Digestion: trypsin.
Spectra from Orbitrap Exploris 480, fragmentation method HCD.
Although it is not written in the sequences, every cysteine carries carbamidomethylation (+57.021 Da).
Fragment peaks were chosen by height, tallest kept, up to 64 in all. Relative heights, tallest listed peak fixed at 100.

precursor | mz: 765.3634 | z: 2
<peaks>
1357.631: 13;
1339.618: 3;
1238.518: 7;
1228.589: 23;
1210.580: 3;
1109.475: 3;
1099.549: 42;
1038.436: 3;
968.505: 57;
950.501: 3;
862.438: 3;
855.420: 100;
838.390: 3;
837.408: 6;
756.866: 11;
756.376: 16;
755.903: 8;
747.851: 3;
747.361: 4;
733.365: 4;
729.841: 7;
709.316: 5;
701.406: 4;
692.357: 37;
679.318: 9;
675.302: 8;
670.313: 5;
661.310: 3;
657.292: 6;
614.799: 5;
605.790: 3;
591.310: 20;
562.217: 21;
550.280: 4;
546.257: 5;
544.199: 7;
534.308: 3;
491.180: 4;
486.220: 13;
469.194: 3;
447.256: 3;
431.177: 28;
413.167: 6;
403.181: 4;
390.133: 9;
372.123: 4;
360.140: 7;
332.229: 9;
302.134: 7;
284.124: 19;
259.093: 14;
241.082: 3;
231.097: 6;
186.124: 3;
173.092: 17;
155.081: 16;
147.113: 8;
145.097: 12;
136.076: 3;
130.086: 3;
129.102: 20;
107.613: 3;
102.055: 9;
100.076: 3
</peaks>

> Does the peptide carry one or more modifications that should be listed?
No, none to report.

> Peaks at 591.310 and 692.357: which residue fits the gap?
The distance between the peaks is 101.047, which fits the residue mass of threonine (T), 101.048.

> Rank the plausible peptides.
#1 ATEEMIYTGSDGKK, confident

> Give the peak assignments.
102.055 Imm-E
129.102 y1-H2O
130.086 y1-NH3
136.076 Imm-Y
145.097 a2
147.113 y1
155.081 b2-H2O
173.092 b2
186.124 internal GK
231.097 internal TE
241.082 internal EE-H2O
259.093 internal EE
284.124 b3-H2O
302.134 b3
332.229 y3
360.140 internal TEE
372.123 internal EEM-H2O
390.133 internal EEM
403.181 a4
413.167 b4-H2O
431.177 b4
447.256 y4
491.180 internal TEEM
550.280 y10²⁺
562.217 b5
591.310 y6
605.790 y11-H2O²⁺
614.799 y11²⁺
657.292 b6-H2O
670.313 y12-H2O²⁺
675.302 b6
679.318 y12²⁺
692.357 y7
729.841 y13²⁺
837.408 y8-H2O
838.390 y8-NH3
855.420 y8
950.501 y9-H2O
968.505 y9
1099.549 y10
1210.580 y11-H2O
1228.589 y11
1339.618 y12-H2O
1357.631 y12

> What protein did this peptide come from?
Uncharacterized protein (BILFYP9_02513, A0A6N2VFN2, Bacteroides intestinalis), residues 56 to 69 (shared; other genes: 3).

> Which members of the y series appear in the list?
y1, y3, y4, y6, y7, y8, y9, y10, y11, y12 and y13.

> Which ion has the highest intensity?
Assignment for m/z 855.420: y8, i.e. the last 8 residues (YTGSDGKK), charge 1+.

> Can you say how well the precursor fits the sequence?
The theoretical value, m/z 765.3612, yields a relative error of +2.8 ppm.